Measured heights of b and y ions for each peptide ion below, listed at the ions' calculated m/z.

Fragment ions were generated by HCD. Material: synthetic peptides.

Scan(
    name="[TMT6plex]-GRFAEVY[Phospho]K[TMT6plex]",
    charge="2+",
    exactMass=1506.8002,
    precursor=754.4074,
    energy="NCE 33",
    mz=np.array([287.192, 376.276, 443.293, 566.773, 590.361, 611.315, 619.305, 661.398, 718.374, 790.441, 847.416, 889.509, 918.453, 1065.522, 1132.539]),
    y=np.array([10, 54, 89, 5, 38, 26, 36, 65, 100, 90, 17, 22, 45, 43, 11]),
    assignment=["b1", "y1", "b2", "b7²⁺", "b3", "y7²⁺", "y2", "b4", "y3", "b5", "y4", "b6", "y5", "y6", "b7"]
)

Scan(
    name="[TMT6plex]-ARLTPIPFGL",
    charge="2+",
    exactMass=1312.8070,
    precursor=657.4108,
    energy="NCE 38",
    mz=np.array([132.102, 189.123, 301.207, 336.192, 384.750, 433.245, 441.292, 457.308, 489.819, 546.329, 563.353, 570.393, 591.863, 671.440, 768.493, 881.577, 1125.698, 1182.720]),
    y=np.array([8, 19, 3, 32, 17, 100, 95, 11, 100, 2, 43, 4, 31, 15, 8, 86, 3, 3]),
    assignment=["y1", "y2", "b1", "y3", "b5²⁺", "y4", "b6²⁺", "b2", "b7²⁺", "y5", "b8²⁺", "b3", "b9²⁺", "b4", "b5", "b6", "b8", "b9"]
)

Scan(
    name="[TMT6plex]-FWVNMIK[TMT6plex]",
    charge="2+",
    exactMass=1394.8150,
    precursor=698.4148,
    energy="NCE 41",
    mz=np.array([376.276, 377.239, 489.360, 563.318, 620.400, 662.386, 734.443, 776.429, 833.512, 907.470, 1019.591, 1020.554]),
    y=np.array([67, 100, 29, 62, 21, 29, 36, 55, 18, 21, 14, 9]),
    assignment=["y1", "b1", "y2", "b2", "y3", "b3", "y4", "b4", "y5", "b5", "y6", "b6"]
)

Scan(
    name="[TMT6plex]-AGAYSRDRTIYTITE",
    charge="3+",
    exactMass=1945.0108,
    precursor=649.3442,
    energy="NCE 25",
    mz=np.array([148.060, 249.108, 301.207, 362.192, 418.235, 429.266, 475.748, 553.799, 604.323, 626.303, 634.336, 660.865, 677.852, 792.920, 835.462, 849.462, 996.536, 1111.563]),
    y=np.array([27, 100, 3, 3, 17, 3, 70, 15, 5, 11, 18, 6, 3, 10, 12, 15, 14, 3]),
    assignment=["y1", "y2", "b1", "y3", "b6²⁺", "b3", "b7²⁺", "b8²⁺", "b9²⁺", "y5", "y10²⁺", "b10²⁺", "y11²⁺", "b12²⁺", "b6", "b13²⁺", "y8", "y9"]
)

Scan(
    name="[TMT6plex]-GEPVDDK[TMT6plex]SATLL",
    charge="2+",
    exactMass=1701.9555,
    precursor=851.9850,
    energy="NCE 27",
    mz=np.array([287.192, 416.234, 513.287, 600.337, 612.355, 643.853, 644.372, 679.372, 708.893, 727.382, 729.896, 786.438, 842.409, 861.561, 976.588, 1091.615, 1287.736, 1416.778]),
    y=np.array([8, 90, 3, 10, 6, 13, 11, 37, 2, 47, 61, 100, 41, 38, 24, 4, 16, 1]),
    assignment=["b1", "b2", "b3", "b7²⁺", "b4", "b8²⁺", "y10²⁺", "b9²⁺", "y11²⁺", "b5", "b10²⁺", "b11²⁺", "b6", "y6", "y7", "y8", "y10", "y11"]
)

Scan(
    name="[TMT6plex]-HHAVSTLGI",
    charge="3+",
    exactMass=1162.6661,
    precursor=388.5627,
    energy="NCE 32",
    mz=np.array([132.102, 189.123, 252.648, 288.166, 337.700, 367.229, 381.216, 431.740, 504.288, 575.325, 674.394]),
    y=np.array([27, 28, 45, 100, 58, 18, 13, 5, 16, 15, 7]),
    assignment=["y1", "y2", "b2²⁺", "b3²⁺", "b4²⁺", "b1", "b5²⁺", "b6²⁺", "b2", "b3", "b4"]
)

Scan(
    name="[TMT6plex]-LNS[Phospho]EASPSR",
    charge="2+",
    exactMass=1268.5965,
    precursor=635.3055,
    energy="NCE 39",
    mz=np.array([175.119, 262.151, 343.254, 359.204, 446.236, 457.297, 517.273, 646.315, 753.338, 824.375]),
    y=np.array([100, 7, 67, 58, 40, 44, 70, 35, 5, 5]),
    assignment=["y1", "y2", "b1", "y3", "y4", "b2", "y5", "y6", "b4", "b5"]
)